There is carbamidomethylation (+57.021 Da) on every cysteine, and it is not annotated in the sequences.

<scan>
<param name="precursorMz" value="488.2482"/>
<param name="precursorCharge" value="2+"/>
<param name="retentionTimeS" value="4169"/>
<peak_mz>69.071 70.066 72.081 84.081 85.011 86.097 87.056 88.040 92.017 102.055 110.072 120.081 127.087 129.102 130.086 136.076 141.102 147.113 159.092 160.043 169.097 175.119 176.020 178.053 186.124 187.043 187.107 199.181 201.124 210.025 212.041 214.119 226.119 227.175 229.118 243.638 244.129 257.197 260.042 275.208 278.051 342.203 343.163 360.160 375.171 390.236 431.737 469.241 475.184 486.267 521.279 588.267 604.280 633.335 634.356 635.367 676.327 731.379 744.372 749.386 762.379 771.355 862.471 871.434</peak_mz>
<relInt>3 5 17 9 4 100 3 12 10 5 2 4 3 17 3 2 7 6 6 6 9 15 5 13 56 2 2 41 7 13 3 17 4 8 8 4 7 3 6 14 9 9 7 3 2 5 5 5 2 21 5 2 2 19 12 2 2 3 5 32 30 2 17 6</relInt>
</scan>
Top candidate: NVEFPVDR
Posterior probability: 98%
PTMs: none
Formula: C43H66N12O14
Calculated mass: 974.4821 Da
Mass error: -0.3 ppm
Intensity explained: 34%
Cleavages seen: 4 of 7
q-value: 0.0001
From protein: LD23870p (RnpS1, Q9VHC0)
Residues: 247-254
Order not shown by the fragments: N1-V2, P5-D7
Fragment annotation: 70.066 imm P, 72.081 imm V, 87.056 a(1), 88.040 imm D, 102.055 imm E, 120.081 imm F, 175.119 y(1), 186.124 a(2), 214.119 b(2), 243.638 y(4)++, 343.163 b(3), 469.241 y(4)-NH3, 486.267 y(4), 633.335 y(5), 744.372 y(6)-H2O, 762.379 y(6)
Probably mixed in: ILDLMDKK, charge 2, m/z 488.28; its peaks: 147.113 y(1), 227.175 b(2), 275.208 y(2), 342.203 b(3), 390.236 y(3), 521.279 y(4), 634.356 y(5), 749.386 y(6), 862.471 y(7)

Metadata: The material is from Drosophila melanogaster. Conditions of this sample: material: whole adult flies; extract: anti-GFP immunoprecipitate. The sample was digested using trypsin. The peptides were measured on Q Exactive.